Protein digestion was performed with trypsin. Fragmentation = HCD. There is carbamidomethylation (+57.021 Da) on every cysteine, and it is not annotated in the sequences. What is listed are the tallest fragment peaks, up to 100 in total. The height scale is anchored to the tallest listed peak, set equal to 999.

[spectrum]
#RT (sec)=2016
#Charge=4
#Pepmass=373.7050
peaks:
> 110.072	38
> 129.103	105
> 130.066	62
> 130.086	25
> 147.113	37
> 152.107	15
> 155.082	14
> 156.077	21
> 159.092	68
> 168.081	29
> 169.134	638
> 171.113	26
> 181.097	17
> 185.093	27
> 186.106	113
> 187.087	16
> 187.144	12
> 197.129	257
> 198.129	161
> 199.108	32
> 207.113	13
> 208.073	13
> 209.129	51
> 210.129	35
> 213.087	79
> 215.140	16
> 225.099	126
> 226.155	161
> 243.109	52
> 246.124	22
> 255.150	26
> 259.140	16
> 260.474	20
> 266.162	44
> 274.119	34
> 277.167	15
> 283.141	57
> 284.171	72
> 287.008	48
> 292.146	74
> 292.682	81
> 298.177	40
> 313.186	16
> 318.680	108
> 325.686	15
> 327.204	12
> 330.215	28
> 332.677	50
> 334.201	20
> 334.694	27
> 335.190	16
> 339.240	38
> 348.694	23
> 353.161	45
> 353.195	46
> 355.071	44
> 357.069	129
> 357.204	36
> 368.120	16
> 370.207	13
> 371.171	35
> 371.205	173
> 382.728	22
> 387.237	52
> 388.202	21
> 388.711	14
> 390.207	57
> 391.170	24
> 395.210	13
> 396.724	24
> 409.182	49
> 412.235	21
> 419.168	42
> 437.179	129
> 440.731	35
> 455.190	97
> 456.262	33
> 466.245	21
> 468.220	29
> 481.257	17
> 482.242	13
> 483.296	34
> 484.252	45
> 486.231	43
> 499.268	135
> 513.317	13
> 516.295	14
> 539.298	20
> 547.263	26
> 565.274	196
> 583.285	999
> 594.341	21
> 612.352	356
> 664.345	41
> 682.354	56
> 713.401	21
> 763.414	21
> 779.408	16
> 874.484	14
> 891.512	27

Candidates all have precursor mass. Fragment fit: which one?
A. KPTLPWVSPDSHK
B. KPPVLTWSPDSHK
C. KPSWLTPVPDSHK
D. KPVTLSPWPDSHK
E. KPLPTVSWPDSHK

C
Matched fragment ions of the b and y series: 10 for A, 9 for B, 18 for C, 9 for D and 10 for E.

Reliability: 0.99
Annotated peaks: 110.072: immonium H, 129.103: y1-H2O, 130.086: y1-NH3, 147.113: y1, 159.092: immonium W, 169.134: int. PV-CO, 171.113: int. TP-CO, 181.097: int. TP-H2O, 185.093: int. PS, 186.106: y3 2+, 187.144: int. LT-CO, 197.129: int. PV, 199.108: int. TP, 209.129: b2-NH3, 213.087: int. PD, 215.140: int. LT, 225.099: int. SH, 226.155: b2, 246.124: int. SW-CO, 260.474: y7 3+, 266.162: y2-H2O, 274.119: int. SW, 283.141: y5-H2O 2+, 284.171: y2, 292.146: y5 2+, 298.177: int. TPV, 313.186: b3, 332.677: y6-H2O 2+, 348.694: b6-NH3 2+, 353.161: int. PSW-H2O, 353.195: y3-H2O, 357.204: b6 2+, 371.171: int. PSW, 371.205: y3, 390.207: y7 2+, 396.724: b7-H2O 2+, 437.179: int. PDSH, 440.731: y8 2+, 468.220: y4-H2O, 481.257: b4-H2O, 482.242: b4-NH3, 486.231: y4, 499.268: b4, 565.274: y5-H2O, 583.285: y5, 594.341: b5-H2O, 612.352: b5, 664.345: y6-H2O, 682.354: y6, 713.401: b6, 779.408: y7, 891.512: b8-H2O